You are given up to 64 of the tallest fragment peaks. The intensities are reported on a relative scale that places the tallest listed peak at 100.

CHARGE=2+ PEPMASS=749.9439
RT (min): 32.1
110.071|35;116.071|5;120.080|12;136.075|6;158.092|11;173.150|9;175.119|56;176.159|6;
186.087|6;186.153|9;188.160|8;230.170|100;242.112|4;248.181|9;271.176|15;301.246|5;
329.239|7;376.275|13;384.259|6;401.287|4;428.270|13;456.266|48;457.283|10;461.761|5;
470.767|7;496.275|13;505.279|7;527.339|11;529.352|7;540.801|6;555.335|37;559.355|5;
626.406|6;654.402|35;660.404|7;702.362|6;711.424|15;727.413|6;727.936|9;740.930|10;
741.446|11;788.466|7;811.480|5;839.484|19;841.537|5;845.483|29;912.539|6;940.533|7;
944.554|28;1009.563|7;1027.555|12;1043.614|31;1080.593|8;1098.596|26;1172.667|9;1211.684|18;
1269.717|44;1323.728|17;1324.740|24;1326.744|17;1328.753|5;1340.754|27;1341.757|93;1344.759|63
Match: (+229.16)-PEVVGQTSALLR, probability 0.99
PTMs: a TMT 6/10/11-plex tag on the N-terminus
Chemical formula: C63[13C]4H116N17[15N]O20
Calculated mass: 1497.8718 Da
Matched intensity: 53%
Source protein: Retinol-binding protein 3 (RBP3, P10745)
Residues: 654-665
Observed mass: 1497.873 Da
Peak identities:
mz,ion
175.119,y1
401.287,y3
559.355,y5
660.404,y6
788.466,y7
845.483,y8
944.554,y9
1043.614,y10
1172.667,y11
456.266,b2
555.335,b3
654.402,b4
711.424,b5
839.484,b6
940.533,b7
1027.555,b8
1098.596,b9
1211.684,b10
158.092,y1-NH3
271.176,y2-NH3
384.259,y3-NH3
1080.593,b9-H2O
428.270,a2
527.339,a3
626.406,a4
912.539,a7
740.930,precursor-H2O++
186.087,GQ internal
230.170,whole tag

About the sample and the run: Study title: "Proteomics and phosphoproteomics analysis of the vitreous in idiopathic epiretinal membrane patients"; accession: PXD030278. The sample is from Homo sapiens. Sample conditions: material: vitreous humor. enzyme=trypsin. The spectra come from Orbitrap Exploris 480, and fragmentation was by HCD.